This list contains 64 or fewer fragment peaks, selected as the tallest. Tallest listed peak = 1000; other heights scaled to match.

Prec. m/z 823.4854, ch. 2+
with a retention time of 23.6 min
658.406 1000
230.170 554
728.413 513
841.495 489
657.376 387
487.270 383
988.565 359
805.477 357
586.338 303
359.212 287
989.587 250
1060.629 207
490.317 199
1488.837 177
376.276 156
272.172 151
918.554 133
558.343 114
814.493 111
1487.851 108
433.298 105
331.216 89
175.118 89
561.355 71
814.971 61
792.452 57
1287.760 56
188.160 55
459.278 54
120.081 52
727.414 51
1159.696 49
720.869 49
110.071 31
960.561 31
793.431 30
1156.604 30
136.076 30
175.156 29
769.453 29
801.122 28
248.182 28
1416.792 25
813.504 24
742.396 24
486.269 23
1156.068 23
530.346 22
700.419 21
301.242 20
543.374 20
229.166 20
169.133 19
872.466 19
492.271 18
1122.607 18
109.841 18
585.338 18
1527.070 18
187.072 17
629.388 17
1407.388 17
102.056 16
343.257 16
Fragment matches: 376.276 -> y1, 433.298 -> y2, 490.317 -> y3, 561.355 -> y4, 658.406 -> y5, 805.477 -> y6, 918.554 -> y7, 989.587 -> y8, 1060.629 -> y9, 1159.696 -> y10, 1287.760 -> y11, 359.212 -> b1, 487.270 -> b2, 586.338 -> b3, 657.376 -> b4, 728.413 -> b5, 841.495 -> b6, 988.565 -> b7, 331.216 -> a1, 459.278 -> a2, 558.343 -> a3, 700.419 -> a5, 813.504 -> a6, 814.971 -> prec-NH3(2+), 102.056 -> immonium E, 120.081 -> immonium F, 230.170 -> cleaved tag
Call: [+229.1629]-EQVAALFPAGGK[+229.1629]
P(correct): 99%
Mods: a TMT 6/10/11-plex tag on the N-terminus and a TMT 6/10/11-plex tag on K12 | Theoretical neutral mass: 1644.9605 Da | Precursor mass error: -2.6 ppm | Intensity explained: 81% | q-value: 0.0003

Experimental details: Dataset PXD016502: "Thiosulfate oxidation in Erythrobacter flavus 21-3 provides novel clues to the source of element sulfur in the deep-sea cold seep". Species: Qipengyuania flava. The study asks how the cold-seep bacterium Erythrobacter flavus 21-3, which lacks the Sox complex, oxidises thiosulfate and makes zero-valent sulfur. TMT proteomics compared cells grown in 2216E medium with or without 40 mM thiosulfate, harvested at 18 h and 36 h, in three biological replicates. Candidate genes were then tested with knockout mutants. Cells lysed in 8 M urea with sonication, reduced, alkylated and digested with trypsin; TMT labelled; high-pH reversed-phase fractionation into 18 fractions; nanoLC-MS/MS on a Q Exactive Plus with an EASY-nLC 1000. Proteolysis: trypsin. MS2 spectra: HCD, acquired on Q Exactive Plus.